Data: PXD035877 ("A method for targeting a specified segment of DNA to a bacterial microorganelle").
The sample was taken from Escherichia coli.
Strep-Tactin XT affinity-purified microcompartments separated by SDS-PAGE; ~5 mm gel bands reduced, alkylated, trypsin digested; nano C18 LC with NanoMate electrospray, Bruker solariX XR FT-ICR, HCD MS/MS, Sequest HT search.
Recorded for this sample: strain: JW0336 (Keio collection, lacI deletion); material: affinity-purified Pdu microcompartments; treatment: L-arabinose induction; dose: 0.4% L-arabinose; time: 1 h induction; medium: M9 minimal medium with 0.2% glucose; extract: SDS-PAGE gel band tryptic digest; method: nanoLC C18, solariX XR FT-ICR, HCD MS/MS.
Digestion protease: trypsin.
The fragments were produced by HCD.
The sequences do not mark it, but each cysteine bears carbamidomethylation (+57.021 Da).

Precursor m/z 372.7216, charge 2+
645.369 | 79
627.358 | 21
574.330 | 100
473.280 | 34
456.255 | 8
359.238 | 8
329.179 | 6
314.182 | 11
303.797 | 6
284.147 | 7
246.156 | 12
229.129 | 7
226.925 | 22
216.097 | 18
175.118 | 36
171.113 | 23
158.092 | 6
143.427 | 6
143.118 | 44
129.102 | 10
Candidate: VATNLAR
Probability: 99%
Not ruled out: nothing close
Chemical formula: C31H57N11O10
Explained intensity: 89%
Bond coverage: 6 of 6
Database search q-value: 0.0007
Protein: ATP-dependent zinc metalloprotease FtsH (ftsH, Q8X9L0)
Protein's organism: Escherichia coli
Measured neutral mass: 743.429 Da
Stretches of unproven order: none
Identified fragments: 143.118: a2 | 158.092: y1-NH3 | 171.113: b2 | 175.118: y1 | 216.097: int(TN) | 229.129: y2-NH3 | 246.156: y2 | 314.182: y6-H2O²⁺ | 329.179: int(TNL) | 359.238: y3 | 456.255: y4-NH3 | 473.280: y4 | 574.330: y5 | 627.358: y6-H2O | 645.369: y6